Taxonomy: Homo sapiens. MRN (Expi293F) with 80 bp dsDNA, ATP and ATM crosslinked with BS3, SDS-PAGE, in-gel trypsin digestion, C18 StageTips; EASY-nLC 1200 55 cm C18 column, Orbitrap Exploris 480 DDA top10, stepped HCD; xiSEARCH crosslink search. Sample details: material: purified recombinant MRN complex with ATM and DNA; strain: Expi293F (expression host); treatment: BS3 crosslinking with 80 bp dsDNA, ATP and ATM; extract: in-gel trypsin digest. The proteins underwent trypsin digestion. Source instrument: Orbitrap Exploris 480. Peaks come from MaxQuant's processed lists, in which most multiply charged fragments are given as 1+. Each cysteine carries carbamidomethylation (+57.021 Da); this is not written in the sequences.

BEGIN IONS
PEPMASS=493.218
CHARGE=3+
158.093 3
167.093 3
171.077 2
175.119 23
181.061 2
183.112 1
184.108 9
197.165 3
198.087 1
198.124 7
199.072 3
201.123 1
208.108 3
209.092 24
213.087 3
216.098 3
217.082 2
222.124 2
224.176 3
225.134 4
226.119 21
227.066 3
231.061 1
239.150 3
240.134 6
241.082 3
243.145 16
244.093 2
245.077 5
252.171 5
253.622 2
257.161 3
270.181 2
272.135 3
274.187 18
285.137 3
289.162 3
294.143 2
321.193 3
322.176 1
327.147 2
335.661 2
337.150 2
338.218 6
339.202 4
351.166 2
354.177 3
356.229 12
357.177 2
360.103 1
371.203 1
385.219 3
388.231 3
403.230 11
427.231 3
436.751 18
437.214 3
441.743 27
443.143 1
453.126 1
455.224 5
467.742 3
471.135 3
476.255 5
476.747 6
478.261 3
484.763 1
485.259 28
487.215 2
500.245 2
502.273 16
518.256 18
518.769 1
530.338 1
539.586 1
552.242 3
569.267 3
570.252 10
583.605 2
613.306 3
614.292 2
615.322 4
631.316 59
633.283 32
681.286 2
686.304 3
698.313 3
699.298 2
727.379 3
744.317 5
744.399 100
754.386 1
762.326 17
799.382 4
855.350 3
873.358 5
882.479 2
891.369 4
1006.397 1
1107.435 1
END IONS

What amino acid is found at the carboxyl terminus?
Arginine [R].

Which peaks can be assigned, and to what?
[(158.093, "y1-NH3"), (175.119, "y1"), (239.150, "b2-H2O"), (240.134, "b2-NH3"), (257.161, "b2"), (274.187, "y2"), (285.137, "b5-H2O²⁺"), (294.143, "b5²⁺"), (354.177, "b3-NH3"), (360.103, "int(EDD)"), (371.203, "b3"), (385.219, "y3-H2O"), (403.230, "y3"), (455.224, "b4-NH3"), (487.215, "parent-H2O³⁺"), (500.245, "y4-H2O"), (518.256, "y4"), (569.267, "b5-H2O"), (570.252, "b5-NH3"), (633.283, "y5"), (698.313, "b6-H2O"), (699.298, "b6-NH3"), (744.317, "y6-H2O"), (762.326, "y6"), (873.358, "y7-H2O"), (891.369, "y7"), (1006.397, "y8"), (1107.435, "y9")]

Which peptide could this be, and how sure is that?
QKNTN[Deamidated]EEDDEVR
Confidence: confident

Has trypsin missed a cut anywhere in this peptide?
1, C-terminal to K2.

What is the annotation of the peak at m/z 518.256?
m/z 518.256: y4, the last 4 residues (DEVR), charge 1+.

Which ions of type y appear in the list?
y1, y2, y3, y4, y5, y6, y7, y8 and y9.